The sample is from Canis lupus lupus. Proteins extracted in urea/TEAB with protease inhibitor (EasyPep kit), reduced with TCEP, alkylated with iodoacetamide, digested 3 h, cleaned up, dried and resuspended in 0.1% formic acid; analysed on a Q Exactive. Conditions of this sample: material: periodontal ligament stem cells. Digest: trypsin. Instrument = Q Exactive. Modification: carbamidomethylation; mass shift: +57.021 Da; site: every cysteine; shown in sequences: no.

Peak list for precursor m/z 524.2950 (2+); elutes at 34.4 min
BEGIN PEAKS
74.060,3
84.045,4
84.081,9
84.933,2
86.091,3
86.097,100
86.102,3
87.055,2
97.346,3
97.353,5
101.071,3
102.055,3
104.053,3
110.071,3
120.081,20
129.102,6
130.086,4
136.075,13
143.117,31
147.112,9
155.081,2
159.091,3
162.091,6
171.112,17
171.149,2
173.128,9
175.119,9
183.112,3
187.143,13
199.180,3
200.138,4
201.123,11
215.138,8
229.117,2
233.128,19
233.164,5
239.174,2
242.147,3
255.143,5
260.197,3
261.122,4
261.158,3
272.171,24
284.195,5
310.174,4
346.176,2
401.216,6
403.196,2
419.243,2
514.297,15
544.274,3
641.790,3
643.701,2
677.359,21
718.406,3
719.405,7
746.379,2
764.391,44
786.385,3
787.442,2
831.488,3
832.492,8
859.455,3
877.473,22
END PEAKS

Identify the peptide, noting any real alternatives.
GILSYLEPR, almost certain, 99%

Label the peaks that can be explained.
ion	m/z
y1 +R	175.119
y2 +P	272.171
y3 +E	401.216
y4 +L	514.297
y5 +Y	677.359
y6 +S	764.391
y7 +L	877.473
b2 +GI	171.112
b3 +L	284.195
y2-NH3	255.143
y6-H2O	746.379
a2	143.117
int. LS-CO	173.128
int. LS-H2O	183.112
int. LS	201.123
E-H2O immonium	84.045
L/I immonium	86.097
E immonium	102.055
Y immonium	136.075

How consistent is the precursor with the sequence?
-0.6 ppm, based on a calculated m/z of 524.2953.